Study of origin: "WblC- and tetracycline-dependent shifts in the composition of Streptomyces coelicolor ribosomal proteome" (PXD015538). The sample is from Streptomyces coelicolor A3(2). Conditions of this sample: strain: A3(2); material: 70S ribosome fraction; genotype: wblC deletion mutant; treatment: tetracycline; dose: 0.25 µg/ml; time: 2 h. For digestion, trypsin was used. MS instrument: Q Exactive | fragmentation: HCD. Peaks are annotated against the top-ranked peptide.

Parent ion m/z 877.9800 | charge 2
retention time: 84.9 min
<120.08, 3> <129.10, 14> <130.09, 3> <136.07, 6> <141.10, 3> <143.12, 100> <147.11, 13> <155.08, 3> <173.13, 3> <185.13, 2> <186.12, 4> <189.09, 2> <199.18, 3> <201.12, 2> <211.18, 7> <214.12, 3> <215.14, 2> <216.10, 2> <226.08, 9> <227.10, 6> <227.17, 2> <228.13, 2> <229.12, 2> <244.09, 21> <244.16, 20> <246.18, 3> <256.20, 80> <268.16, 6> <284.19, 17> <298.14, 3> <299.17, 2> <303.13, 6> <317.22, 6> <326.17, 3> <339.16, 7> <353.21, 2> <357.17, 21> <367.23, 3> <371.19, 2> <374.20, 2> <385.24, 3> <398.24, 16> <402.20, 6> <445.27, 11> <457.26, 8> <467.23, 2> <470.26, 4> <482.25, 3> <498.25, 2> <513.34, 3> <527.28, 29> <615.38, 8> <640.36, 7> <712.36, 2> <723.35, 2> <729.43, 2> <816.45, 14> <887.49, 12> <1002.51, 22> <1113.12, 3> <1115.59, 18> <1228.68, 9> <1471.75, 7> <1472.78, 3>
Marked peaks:
129.10,y1-H2O
130.09,y1-NH3
143.12,a1
147.11,y1
199.18,internal LL-CO
201.12,internal LD-CO
216.10,internal NE-CO
226.08,internal NE-H2O
227.17,internal LL
228.13,internal LN
229.12,internal LD
244.09,internal NE
246.18,y2
256.20,a2
284.19,b2
299.17,internal GLGA
317.22,y3
339.16,internal LNE-H2O
357.17,internal LNE
398.24,b3
445.27,y5
470.26,internal LNEL
527.28,b4
615.38,y7
640.36,b5
729.43,y8
816.45,y9
887.49,y10
1002.51,y11
1115.59,y12
1228.68,y13
1471.75,y15
Peptide: (cam)-LLNELLDASNGLGAAVK (confidence 70%)
Measured neutral mass: 1753.945 Da